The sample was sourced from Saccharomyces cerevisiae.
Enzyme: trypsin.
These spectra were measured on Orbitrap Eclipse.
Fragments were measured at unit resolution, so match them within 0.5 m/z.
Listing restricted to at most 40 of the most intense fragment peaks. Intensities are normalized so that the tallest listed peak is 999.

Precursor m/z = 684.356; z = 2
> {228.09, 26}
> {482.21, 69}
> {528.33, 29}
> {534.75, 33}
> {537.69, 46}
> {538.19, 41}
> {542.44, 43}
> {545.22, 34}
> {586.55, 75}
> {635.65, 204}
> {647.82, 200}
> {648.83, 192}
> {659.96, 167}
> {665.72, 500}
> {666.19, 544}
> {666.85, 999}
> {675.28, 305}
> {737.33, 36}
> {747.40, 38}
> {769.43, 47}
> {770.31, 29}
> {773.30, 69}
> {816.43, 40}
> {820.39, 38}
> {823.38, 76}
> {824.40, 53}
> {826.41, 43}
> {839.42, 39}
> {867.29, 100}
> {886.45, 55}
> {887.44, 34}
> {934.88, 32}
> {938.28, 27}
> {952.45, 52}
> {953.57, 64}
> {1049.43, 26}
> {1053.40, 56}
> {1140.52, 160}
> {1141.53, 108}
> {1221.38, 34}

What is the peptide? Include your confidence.
#1 INSTELLDYATK, very high

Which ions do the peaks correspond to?
- 228.09: b(2)
- 482.21: y(4)
- 528.33: b(5)-NH3
- 545.22: b(5)
- 675.28: p-H2O++
- 823.38: y(7)
- 886.45: b(8)
- 887.44: b(8) M+1
- 952.45: y(8)
- 1049.43: b(9)
- 1053.40: y(9)
- 1140.52: y(10)
- 1141.53: y(10) M+1

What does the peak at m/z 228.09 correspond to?
The ion b(2) gives the peak at m/z 228.09; it corresponds to the first 2 residues (IN), charge 1+.